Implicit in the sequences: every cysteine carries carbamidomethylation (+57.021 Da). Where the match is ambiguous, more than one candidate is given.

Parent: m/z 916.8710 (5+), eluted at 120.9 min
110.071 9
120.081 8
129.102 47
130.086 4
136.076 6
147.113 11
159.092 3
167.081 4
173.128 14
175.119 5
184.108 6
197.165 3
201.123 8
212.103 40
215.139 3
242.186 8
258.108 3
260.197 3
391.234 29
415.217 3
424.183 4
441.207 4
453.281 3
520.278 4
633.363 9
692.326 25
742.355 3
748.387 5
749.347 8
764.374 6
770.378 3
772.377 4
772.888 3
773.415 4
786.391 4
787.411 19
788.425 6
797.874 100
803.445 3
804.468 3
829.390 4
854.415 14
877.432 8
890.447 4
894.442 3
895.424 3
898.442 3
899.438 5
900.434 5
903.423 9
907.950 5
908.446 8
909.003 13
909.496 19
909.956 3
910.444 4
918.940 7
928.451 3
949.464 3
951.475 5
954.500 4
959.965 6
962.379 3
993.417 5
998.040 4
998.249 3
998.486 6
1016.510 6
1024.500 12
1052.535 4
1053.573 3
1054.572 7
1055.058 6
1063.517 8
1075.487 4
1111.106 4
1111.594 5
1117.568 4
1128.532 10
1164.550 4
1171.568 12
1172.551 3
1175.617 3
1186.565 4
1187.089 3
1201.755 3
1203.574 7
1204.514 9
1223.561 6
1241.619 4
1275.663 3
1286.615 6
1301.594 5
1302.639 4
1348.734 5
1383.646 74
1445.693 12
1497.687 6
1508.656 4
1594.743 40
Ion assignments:
- 173.128: a2
- 1171.568: y19-18^2+
- 903.423: y14^2+
- 110.071: immonium H
- 1063.517: y8
- 120.081: immonium F
- 201.123: b2
- 1054.572: b18^2+
- 959.965: y15^2+
- 1016.510: y16^2+
- 136.076: immonium Y
- 175.119: y1
- 1301.594: y10
- 1164.550: y9
- 1111.106: b19^2+
- 890.447: b8
- 786.391: y6
- 772.377: y12^2+
- 415.217: b4
- 949.464: y7
- 803.445: b7
Candidates:
1. SIVDYKPSLDLLEQQHQLIQEALIFDNKHTNYTMEHIR 0.90
Modifications: none | Molecular formula: C204H319N55O63S | Theoretical neutral mass: 4579.3169 Da | Precursor error: +0.4 ppm | Intensity explained: 15% | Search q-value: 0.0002 | Protein match: Alpha-actinin-4 (Actn4, P57780) | Residues: 697-734 | Organism: Mus musculus | Neutral mass: 4579.319 Da | Residues the ladder does not order: S1-I2, V3-D4, Y5-P7, L9-L18, Q20-A22, F25-D26, N27-K28, T33-I37

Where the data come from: This sample is of Mus musculus origin. The proteins underwent trypsin digestion. The instrument was Orbitrap Exploris 480, and the fragmentation method was HCD.